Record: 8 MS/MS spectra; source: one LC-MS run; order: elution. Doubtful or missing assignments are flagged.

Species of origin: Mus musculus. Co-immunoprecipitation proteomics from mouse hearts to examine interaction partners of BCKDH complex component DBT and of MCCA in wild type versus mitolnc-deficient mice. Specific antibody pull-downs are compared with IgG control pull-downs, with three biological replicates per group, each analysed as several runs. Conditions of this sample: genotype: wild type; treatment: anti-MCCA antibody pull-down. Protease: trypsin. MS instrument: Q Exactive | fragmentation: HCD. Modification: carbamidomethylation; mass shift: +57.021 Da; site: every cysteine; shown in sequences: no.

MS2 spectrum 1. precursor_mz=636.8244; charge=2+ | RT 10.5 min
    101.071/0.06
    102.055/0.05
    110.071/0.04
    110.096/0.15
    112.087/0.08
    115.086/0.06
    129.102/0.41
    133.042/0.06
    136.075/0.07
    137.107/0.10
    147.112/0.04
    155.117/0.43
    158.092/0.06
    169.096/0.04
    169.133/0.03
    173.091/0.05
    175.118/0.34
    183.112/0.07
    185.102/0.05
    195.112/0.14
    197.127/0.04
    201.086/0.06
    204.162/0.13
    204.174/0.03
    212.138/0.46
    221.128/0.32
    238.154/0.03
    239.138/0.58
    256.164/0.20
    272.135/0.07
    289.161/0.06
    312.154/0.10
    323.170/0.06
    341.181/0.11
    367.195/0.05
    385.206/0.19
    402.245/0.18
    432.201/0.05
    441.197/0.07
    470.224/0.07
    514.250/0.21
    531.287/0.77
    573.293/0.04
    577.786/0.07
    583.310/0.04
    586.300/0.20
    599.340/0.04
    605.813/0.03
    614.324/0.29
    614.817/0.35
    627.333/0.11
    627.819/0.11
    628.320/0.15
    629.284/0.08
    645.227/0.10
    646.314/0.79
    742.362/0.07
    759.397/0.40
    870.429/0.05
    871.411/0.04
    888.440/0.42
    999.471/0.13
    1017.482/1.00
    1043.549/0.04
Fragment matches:
y1 175.118
y2 289.161
y4 531.287
y5 646.314
y6 759.397
b2 183.112
b3 312.154
b5 514.250
b6 627.333
b7 742.362
y1-NH3 158.092
y2-NH3 272.135
y5-NH3 629.284
a2 155.117
a6 599.340
prec-H2O²⁺ 627.819
imm. E 102.055
imm. R-NH3 112.087
prec-H2O²⁺ 13C 628.320
First choice: (+26)-VGETTIDLENR 0.85 / another sequence or form 0.15

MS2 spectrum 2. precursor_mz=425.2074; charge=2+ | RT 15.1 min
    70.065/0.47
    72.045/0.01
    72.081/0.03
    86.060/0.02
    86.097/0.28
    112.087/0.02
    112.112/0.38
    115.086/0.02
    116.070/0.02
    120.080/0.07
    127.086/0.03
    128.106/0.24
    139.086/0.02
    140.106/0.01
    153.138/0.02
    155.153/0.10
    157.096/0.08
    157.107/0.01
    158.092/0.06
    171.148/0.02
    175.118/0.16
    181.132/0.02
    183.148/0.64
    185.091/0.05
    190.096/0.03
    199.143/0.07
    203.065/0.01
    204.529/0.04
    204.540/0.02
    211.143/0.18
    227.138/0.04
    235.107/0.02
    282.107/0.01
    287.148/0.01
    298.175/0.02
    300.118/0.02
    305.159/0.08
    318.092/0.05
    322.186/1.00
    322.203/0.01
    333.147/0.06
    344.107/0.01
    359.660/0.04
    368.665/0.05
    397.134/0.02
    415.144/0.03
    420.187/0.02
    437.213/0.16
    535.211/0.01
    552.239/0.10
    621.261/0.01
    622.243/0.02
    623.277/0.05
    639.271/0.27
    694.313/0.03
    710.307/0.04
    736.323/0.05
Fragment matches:
y1 175.118
y2 322.186
y3 437.213
y4 552.239
y5 639.271
y6 710.307
b1 140.106
b2 211.143
b3 298.175
y1-H2O 157.107
y1-NH3 158.092
y2-NH3 305.159
y3-NH3 420.187
y4-NH3 535.211
y5-H2O 621.261
y5-NH3 622.243
a1 112.112
a2 183.148
int SD 203.065
int SDD 318.092
imm. L/I 86.097
imm. R-NH3 112.087
imm. F 120.080
First choice: (+26)-LASDDFR 0.85 / another sequence or form 0.15

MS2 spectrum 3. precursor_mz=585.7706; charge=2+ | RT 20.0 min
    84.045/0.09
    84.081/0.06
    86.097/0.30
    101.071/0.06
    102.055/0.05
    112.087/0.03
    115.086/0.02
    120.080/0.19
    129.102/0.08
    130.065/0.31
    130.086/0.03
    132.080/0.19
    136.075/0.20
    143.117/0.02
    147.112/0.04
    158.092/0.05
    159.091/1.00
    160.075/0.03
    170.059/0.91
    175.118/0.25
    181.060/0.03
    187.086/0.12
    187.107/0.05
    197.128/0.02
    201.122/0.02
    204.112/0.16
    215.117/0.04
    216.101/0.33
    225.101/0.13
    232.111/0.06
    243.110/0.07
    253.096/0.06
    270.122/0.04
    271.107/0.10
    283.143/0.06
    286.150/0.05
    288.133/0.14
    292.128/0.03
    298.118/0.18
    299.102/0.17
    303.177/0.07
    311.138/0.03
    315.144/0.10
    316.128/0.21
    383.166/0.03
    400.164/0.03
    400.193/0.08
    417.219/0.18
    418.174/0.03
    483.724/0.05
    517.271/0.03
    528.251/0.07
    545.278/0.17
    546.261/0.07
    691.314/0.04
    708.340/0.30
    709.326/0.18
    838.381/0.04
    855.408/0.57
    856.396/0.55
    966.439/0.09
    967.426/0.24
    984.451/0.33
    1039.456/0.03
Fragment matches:
y1 175.118
y2 303.177
y3 417.219
y4 545.278
y5 708.340
y6 855.408
y7 984.451
b2 316.128
y1-NH3 158.092
y2-NH3 286.150
y3-NH3 400.193
y4-NH3 528.251
y5-NH3 691.314
y6-NH3 838.381
y7-NH3 967.426
b2-H2O 298.118
b2-NH3 299.102
a2 288.133
int QN 243.110
int FY-CO 283.143
int YQ 292.128
int FY 311.138
imm. Q-NH3 84.045
imm. Q 101.071
imm. R-NH3 112.087
imm. F 120.080
imm. Y 136.075
imm. W 159.091
First choice: WQ(deam)FYQNQR 0.90 / WQFYQ(deam)NQR 0.05

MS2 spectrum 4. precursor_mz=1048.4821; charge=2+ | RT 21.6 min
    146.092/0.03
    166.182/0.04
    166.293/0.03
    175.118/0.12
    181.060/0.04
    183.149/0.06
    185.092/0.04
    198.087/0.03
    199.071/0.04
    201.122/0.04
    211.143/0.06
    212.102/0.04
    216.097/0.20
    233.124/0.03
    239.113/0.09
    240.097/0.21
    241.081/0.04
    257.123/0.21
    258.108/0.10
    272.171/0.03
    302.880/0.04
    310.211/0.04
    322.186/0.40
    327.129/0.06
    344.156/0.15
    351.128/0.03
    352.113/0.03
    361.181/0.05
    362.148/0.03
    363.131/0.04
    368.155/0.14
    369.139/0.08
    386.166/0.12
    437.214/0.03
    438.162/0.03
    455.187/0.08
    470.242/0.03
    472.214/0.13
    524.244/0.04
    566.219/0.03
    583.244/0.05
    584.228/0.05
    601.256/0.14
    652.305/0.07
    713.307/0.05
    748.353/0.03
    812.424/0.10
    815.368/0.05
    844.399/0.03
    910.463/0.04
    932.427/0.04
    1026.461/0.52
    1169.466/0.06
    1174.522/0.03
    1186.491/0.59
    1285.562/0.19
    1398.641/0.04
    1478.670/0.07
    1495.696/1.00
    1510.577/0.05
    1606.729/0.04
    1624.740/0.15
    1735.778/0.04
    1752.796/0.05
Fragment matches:
y1 175.118
y2 322.186
y3 437.214
y4 524.244
y5 652.305
y6 815.368
y8 1026.461
y9 1186.491
y10 1285.562
y11 1398.641
y12 1495.696
y12²⁺ 748.353
y13 1624.740
y14 1752.796
b2 216.097
b3 344.156
b4 472.214
b5 601.256
b8 910.463
y9-NH3 1169.466
y12-NH3 1478.670
y13-H2O 1606.729
y14-NH3 1735.778
b2-H2O 198.087
b2-NH3 199.071
b3-NH3 327.129
b4-NH3 455.187
b5-H2O 583.244
b5-NH3 584.228
int PL-CO 183.149
int PL 211.143
int PN 212.102
int QE-H2O 240.097
int QQ 257.123
int QE 258.108
int PLV 310.211
int QQE-H2O 368.155
int QQE 386.166
int PLVC 470.242
First choice: SQQQEPLVCPNYQSDFR 0.75 / another sequence or form 0.25

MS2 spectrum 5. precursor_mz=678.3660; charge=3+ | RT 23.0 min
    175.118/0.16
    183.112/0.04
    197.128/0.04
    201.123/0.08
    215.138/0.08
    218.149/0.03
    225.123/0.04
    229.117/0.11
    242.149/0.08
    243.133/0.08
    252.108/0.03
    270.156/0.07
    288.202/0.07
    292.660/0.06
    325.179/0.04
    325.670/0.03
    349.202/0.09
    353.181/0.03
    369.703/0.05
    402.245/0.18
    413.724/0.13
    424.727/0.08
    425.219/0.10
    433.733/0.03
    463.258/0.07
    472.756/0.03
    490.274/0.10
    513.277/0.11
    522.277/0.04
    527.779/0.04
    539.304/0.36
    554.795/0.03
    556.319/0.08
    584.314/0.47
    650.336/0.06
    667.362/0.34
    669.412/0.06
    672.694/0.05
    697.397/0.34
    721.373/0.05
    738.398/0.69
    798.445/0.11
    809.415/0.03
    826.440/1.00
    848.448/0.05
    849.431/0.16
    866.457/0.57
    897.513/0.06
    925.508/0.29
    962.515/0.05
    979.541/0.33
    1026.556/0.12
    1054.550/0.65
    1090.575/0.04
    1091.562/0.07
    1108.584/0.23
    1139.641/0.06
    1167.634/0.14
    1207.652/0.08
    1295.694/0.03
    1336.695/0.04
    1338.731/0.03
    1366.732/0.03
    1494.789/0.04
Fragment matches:
y1 175.118
y2 288.202
y3 402.245
y4 539.304
y4²⁺ 270.156
y5 667.362
y6 738.398
y6²⁺ 369.703
y7 866.457
y7²⁺ 433.733
y8 979.541
y8²⁺ 490.274
y9 1108.584
y9²⁺ 554.795
y10 1207.652
y11 1336.695
b4 513.277
b5 584.314
b5²⁺ 292.660
b6 697.397
b6²⁺ 349.202
b7 826.440
b7²⁺ 413.724
b8 925.508
b8²⁺ 463.258
b9 1054.550
b9²⁺ 527.779
b10 1167.634
b11 1295.694
b12 1366.732
b13 1494.789
y4-NH3 522.277
y5-NH3 650.336
y5-NH3²⁺ 325.670
y6-NH3 721.373
y7-NH3 849.431
y7-NH3²⁺ 425.219
y8-NH3 962.515
y9-H2O 1090.575
y9-NH3 1091.562
b7-NH3 809.415
a5 556.319
a7 798.445
a8 897.513
a9 1026.556
a10 1139.641
a12 1338.731
prec-NH3³⁺ 672.694
int TV-H2O 183.112
int TV 201.123
int LE-CO 215.138
int LE-H2O 225.123
int EV 229.117
int LQ 242.149
int LE 243.133
int HN 252.108
First choice: (ac)-RTVNALEVELQAQHNLR 0.45 / another sequence or form 0.55

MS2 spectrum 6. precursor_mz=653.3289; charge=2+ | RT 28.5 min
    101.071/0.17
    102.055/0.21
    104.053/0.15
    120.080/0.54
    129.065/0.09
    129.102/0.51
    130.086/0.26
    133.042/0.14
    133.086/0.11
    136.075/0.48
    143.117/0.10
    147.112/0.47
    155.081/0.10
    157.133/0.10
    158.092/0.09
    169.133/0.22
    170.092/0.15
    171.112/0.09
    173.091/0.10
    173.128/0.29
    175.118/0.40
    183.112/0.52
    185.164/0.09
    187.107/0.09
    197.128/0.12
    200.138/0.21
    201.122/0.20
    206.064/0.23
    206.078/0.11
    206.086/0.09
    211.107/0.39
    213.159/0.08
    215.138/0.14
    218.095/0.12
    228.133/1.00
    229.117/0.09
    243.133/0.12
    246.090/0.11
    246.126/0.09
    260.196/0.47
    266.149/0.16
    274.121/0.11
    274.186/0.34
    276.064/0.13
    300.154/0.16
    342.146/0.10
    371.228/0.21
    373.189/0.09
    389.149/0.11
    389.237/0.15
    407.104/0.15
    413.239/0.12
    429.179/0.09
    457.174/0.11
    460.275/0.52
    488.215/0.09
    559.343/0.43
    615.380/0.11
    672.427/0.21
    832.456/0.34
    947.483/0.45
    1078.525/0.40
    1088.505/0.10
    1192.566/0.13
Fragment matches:
y1 147.112
y2 260.196
y3 389.237
y4 460.275
y5 559.343
y6 672.427
y7 832.456
y8 947.483
y9 1078.525
y10 1192.566
b2 228.133
y1-H2O 129.102
y1-NH3 130.086
y3-H2O 371.228
b2-NH3 211.107
b3-NH3 342.146
b4-NH3 457.174
a2 200.138
int VA-CO 143.117
int VA 171.112
int IV-CO 185.164
int IV 213.159
int EI-CO 215.138
int NM-CO 218.095
int EI 243.133
int NM 246.090
int CI-CO 246.126
int CI 274.121
int DC 276.064
int VAE 300.154
int CIV 373.189
int DCI 389.149
int MDC 407.104
int IVAE 413.239
int DCIV 488.215
imm. E 102.055
imm. M 104.053
imm. C(cam) 133.042
First choice: LNMDCIVAEIK 0.99

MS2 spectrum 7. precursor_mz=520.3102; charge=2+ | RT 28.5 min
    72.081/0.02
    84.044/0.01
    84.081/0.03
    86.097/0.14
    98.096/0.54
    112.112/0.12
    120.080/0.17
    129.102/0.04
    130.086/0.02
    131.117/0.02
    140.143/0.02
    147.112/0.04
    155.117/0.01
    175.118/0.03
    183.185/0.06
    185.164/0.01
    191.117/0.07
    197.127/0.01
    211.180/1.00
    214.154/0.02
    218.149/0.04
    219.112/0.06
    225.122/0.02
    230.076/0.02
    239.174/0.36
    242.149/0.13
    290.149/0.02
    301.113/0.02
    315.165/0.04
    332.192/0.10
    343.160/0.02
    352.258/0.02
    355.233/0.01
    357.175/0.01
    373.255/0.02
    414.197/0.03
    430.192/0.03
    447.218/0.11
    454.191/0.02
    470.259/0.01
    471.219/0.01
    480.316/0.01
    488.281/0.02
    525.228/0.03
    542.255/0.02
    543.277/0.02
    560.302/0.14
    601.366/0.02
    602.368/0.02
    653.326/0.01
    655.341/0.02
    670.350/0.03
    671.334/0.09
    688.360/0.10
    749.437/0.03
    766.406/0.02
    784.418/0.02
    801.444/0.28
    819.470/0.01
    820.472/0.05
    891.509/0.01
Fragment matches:
y1 147.112
y2 218.149
y3 332.192
y4 447.218
y5 560.302
y6 688.360
y7 801.444
b2 239.174
b3 352.258
b4 480.316
y1-H2O 129.102
y1-NH3 130.086
y3-NH3 315.165
y4-NH3 430.192
y5-NH3 543.277
y6-H2O 670.350
y6-NH3 671.334
y7-NH3 784.418
a1 112.112
a2 211.180
int LQ-CO 214.154
int DN 230.076
int LQ 242.149
int DNA 301.113
int IDN 343.160
int LQI 355.233
int QID 357.175
int IDNA 414.197
int LQID 470.259
int QIDN 471.219
imm. V 72.081
imm. Q-NH3 84.044
imm. K-NH3 84.081
imm. L/I 86.097
First choice: (+26)-LVLQIDNAK 0.85 / another sequence or form 0.15

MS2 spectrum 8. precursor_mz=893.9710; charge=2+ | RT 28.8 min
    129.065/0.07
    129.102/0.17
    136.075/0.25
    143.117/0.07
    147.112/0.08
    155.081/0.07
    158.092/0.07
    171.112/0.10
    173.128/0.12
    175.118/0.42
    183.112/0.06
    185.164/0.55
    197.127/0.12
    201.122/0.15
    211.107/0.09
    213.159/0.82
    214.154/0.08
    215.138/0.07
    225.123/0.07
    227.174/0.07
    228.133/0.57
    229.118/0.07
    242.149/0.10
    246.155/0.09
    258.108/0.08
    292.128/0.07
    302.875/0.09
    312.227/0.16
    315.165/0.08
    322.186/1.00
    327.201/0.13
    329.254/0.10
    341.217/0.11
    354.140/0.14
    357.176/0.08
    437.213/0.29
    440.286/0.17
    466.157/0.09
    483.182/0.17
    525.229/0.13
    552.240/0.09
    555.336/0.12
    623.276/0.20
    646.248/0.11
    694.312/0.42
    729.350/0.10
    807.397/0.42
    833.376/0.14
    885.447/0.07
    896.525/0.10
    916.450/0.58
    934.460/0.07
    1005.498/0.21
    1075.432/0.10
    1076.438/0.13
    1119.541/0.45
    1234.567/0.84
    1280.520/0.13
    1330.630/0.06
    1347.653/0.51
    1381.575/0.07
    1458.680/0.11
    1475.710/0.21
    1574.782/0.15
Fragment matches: -
First choice: not identified